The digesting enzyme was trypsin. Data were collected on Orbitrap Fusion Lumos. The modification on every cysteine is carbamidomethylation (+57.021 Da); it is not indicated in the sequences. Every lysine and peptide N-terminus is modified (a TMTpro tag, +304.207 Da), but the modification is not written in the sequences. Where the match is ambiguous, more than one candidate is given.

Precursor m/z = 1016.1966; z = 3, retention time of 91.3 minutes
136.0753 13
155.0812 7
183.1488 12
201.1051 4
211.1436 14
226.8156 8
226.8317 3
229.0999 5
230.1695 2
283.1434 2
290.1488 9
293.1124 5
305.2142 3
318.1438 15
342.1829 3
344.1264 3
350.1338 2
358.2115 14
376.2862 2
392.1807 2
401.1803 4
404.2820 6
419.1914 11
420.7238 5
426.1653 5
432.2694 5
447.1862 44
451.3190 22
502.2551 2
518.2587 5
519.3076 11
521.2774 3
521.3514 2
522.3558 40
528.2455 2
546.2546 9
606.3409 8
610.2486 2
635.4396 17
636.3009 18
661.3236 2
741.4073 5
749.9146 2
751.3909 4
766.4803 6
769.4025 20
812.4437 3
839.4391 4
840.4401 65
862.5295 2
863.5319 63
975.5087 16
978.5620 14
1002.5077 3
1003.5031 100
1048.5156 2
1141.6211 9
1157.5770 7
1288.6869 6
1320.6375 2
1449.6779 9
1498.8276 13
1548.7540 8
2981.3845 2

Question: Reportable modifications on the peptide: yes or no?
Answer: The answer is no.

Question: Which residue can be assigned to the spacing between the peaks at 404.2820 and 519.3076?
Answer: Between the peaks lies a gap of 115.0256, matching aspartate (D), for which the residue mass is 115.0269.

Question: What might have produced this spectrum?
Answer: VDSYAYPGYEVPIFYDPMIAK
Confidence in the match: high
Also possible: nothing close

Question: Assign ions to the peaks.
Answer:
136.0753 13 immonium Y
155.0812 7 int PG
183.1488 12 int PI-CO
201.1051 4 int PM-CO
211.1436 14 int PI
226.8156 8 ?
226.8317 3 ?
229.0999 5 int PM
230.1695 2 ?
283.1434 2 ?
290.1488 9 ?
293.1124 5 int YE
305.2142 3 tag ion
318.1438 15 int YPG
342.1829 3 int PMI
344.1264 3 int DPM
350.1338 2 int GYE
358.2115 14 int PIF
376.2862 2 a1
392.1807 2 int YEV
401.1803 4 ?
404.2820 6 b1
419.1914 11 ?
420.7238 5 ?
426.1653 5 int FYD
432.2694 5 y5^2+
447.1862 44 int PGYE
451.3190 22 y1
502.2551 2 ?
518.2587 5 ?
519.3076 11 b2
521.2774 3 int PIFY
521.3514 2 ?
522.3558 40 y2
528.2455 2 ?
546.2546 9 int PGYEV
606.3409 8 b3
610.2486 2 ?
635.4396 17 y3
636.3009 18 int PIFYD
661.3236 2 ?
741.4073 5 y10-NH3^2+
749.9146 2 y10^2+
751.3909 4 b4-H2O
766.4803 6 y4
769.4025 20 b4
812.4437 3 a5
839.4391 4 ?
840.4401 65 b5
862.5295 2 ?
863.5319 63 y5
975.5087 16 a6
978.5620 14 y6
1002.5077 3 ?
1003.5031 100 b6
1048.5156 2 ?
1141.6211 9 y7
1157.5770 7 b8
1288.6869 6 y8
1320.6375 2 b9
1449.6779 9 b10
1498.8276 13 y10
1548.7540 8 b11
2981.3845 2 ?

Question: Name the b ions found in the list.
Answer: b1, b2, b3, b4, b5, b6, b8, b9, b10 and b11.

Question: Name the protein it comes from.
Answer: Pyruvate carboxylase (Bd3861, Q6MGR3), residues 370 to 390.

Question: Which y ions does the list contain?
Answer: y1, y2, y3, y4, y5, y6, y7, y8 and y10.

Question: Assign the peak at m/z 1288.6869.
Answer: The annotation at m/z 1288.6869 is y8, which stands for the last 8 residues (FYDPMIAK), charge 1+.